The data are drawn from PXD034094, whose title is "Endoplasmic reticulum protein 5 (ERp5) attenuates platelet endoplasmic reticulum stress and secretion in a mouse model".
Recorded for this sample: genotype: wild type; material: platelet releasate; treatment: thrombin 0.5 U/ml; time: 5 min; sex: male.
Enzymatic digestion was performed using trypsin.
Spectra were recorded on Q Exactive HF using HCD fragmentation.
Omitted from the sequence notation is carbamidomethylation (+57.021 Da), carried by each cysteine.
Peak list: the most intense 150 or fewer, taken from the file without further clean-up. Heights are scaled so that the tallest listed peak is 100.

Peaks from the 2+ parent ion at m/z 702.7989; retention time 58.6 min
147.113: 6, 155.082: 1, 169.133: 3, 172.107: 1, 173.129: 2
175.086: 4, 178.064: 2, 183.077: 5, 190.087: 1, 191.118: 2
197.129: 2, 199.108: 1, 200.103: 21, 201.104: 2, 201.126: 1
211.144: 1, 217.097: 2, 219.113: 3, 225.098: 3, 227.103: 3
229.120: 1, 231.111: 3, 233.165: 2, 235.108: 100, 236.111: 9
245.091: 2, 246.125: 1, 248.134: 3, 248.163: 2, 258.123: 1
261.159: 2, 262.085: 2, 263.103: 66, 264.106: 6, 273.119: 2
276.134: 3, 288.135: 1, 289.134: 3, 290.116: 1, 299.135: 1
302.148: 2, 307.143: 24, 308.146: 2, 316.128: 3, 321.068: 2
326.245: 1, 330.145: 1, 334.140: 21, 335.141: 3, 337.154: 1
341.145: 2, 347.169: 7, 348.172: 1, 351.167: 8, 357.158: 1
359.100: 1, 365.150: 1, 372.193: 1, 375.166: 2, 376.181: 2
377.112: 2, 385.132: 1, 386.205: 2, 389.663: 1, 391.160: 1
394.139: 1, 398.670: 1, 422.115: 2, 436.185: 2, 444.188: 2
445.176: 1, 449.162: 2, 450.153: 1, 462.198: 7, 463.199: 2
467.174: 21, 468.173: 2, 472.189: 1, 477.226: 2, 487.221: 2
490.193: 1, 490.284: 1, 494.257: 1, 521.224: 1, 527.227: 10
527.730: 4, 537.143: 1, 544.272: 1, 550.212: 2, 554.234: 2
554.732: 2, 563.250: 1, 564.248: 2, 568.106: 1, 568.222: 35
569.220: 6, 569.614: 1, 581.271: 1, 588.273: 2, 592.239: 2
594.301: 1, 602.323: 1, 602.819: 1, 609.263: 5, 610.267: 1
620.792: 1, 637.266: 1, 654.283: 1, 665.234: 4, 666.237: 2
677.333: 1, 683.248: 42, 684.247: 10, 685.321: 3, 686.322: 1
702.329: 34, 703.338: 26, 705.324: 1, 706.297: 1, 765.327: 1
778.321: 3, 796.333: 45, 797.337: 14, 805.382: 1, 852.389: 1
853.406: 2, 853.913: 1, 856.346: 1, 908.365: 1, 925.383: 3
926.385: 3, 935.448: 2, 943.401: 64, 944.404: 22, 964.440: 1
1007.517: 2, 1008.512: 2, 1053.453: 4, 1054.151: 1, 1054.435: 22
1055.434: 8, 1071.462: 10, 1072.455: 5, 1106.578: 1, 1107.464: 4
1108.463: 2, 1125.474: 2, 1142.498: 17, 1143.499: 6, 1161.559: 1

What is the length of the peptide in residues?
11 residues long.

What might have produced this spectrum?
DFAQFLDTCCK
Confidence in the match: almost certain, 99%

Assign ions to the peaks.
y1+ 147.113; y2+ 307.143; y3+ 467.174; y4+ 568.222; y5+ 683.248; y6+ 796.333; y6++ 398.670; y7+ 943.401; y8+ 1071.462; y9+ 1142.498; b2+ 263.103; b3+ 334.140; b4+ 462.198; b5+ 609.263; y2-H2O+ 289.134; y2-NH3+ 290.116; y3-H2O+ 449.162; y4-H2O+ 550.212; y5-H2O+ 665.234; y6-H2O+ 778.321; y6-H2O++ 389.663; y7-H2O+ 925.383; y8-H2O+ 1053.453; y8-NH3+ 1054.435; y8-H2O++ 527.227; y9-NH3+ 1125.474; b2-H2O+ 245.091; b3-H2O+ 316.128; b4-H2O+ 444.188; b4-NH3+ 445.176; b5-NH3+ 592.239; b6-NH3+ 705.324; a2+ 235.108; a5+ 581.271; internal AQ-CO 172.107; internal FA-CO 191.118; internal AQ 200.103; internal FA 219.113; internal LD 229.120; internal FL-CO 233.165; internal FL 261.159; internal TC 262.085; internal QF 276.134; internal CC 321.068; internal FAQ 347.169; internal DTC-H2O 359.100; internal DTC 377.112; internal TCC 422.115; internal LDTC 490.193; internal DTCC 537.143; internal AQ iso1 201.104; a2+ iso1 236.111; b2+ iso1 264.106; y2+ iso1 308.146; b3+ iso1 335.141; internal FAQ iso1 348.172; b4+ iso1 463.199; y3+ iso1 468.173; y8-H2O++ iso1 527.730; y4+ iso1 569.220; b5+ iso1 610.267; y5-H2O+ iso1 666.237; y5+ iso1 684.247; y6+ iso1 797.337; y7-H2O+ iso1 926.385; y7+ iso1 944.404; y8-NH3+ iso1 1055.434; y9+ iso1 1143.499

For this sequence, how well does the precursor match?
The error is -1.2 ppm, given a calculated m/z of 702.7998.

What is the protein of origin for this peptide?
Albumin (Alb, P07724), residues 574 to 584.

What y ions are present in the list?
y1, y2, y3, y4, y5, y6, y7, y8 and y9.